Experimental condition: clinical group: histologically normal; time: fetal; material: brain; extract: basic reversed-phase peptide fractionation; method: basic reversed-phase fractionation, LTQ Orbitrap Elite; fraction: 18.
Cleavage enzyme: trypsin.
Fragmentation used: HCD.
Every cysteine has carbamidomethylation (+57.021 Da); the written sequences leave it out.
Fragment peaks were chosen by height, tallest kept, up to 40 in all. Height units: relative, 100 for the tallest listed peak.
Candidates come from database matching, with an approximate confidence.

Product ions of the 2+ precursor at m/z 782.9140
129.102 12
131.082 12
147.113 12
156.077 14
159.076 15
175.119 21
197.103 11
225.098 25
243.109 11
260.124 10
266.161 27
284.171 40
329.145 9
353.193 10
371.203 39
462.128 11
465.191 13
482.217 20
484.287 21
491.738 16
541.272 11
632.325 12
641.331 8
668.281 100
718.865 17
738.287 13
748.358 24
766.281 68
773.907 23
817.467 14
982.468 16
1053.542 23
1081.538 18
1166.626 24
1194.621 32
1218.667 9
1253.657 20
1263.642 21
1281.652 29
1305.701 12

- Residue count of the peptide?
  It contains 15 residues.

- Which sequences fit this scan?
  SATSSASRPHVLSHK, probability 0.99

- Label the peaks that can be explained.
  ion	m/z
y1-H2O	129.102
a2	131.082
y1	147.113
b2	159.076
int SH-CO	197.103
int SH	225.098
b3	260.124
y2-H2O	266.161
y2	284.171
b4-H2O	329.145
y3-H2O	353.193
y3	371.203
y4	484.287
b10++	491.738
b11++	541.272
b13-H2O++	632.325
b13++	641.331
b8	748.358
p-H2O++	773.907
y7	817.467
b10	982.468
a11	1053.542
b11	1081.538
a12	1166.626
b12	1194.621
y11	1218.667
a13	1253.657
b13-H2O	1263.642
b13	1281.652
y12	1305.701

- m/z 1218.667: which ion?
  m/z 1218.667 is due to y11, that is, the last 11 residues (SASRPHVLSHK), charge 1+.

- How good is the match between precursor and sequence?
  Calculated m/z: 782.9132; error: +1.1 ppm.

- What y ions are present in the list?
  y1, y2, y3, y4, y7, y11 and y12.